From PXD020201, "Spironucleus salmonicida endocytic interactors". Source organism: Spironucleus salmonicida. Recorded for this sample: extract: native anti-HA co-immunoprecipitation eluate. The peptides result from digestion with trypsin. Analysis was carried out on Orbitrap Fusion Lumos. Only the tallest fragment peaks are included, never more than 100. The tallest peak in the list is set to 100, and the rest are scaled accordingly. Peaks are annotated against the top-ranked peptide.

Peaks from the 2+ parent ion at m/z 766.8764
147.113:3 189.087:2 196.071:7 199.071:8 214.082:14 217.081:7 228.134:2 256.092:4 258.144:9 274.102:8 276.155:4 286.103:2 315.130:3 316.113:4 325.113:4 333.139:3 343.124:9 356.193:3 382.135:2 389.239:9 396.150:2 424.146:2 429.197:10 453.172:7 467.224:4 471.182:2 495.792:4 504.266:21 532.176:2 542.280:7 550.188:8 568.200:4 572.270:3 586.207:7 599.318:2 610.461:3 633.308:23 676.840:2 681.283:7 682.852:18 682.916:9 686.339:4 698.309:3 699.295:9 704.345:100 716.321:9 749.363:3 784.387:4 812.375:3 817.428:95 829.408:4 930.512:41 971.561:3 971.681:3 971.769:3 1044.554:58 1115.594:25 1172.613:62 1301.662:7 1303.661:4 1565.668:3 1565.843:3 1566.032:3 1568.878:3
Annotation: 147.11 -> y1 | 276.16 -> y2 | 389.24 -> y3 | 504.27 -> y4 | 633.31 -> y5 | 704.35 -> y6 | 817.43 -> y7 | 930.51 -> y8 | 1044.55 -> y9 | 1115.59 -> y10 | 1172.61 -> y11 | 1301.66 -> y12 | 716.32 -> b8 | 829.41 -> b9 | 258.14 -> y2-18 | 686.34 -> y6-18 | 214.08 -> b3-18 | 343.12 -> b4-18 | 471.18 -> b6-18 | 586.21 -> b7-17 | 698.31 -> b8-18 | 699.30 -> b8-17 | 812.38 -> b9-17 | 189.09 -> internal SE-28 | 199.07 -> internal SE-18 | 217.08 -> internal SE | 228.13 -> internal NL | 256.09 -> internal SEG-18 | 274.10 -> internal SEG | 316.11 -> internal AED | 356.19 -> internal GANL | 429.20 -> internal IAED
Best match: GSSEGANLIAEDLEK 99%
Mods: none; Elemental formula: C63H105N17O27; Calculated mass: 1531.7366 Da; Explained intensity: 80%; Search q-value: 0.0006; Precursor neutral mass: 1531.738 Da; Order taken from the database: G1-S3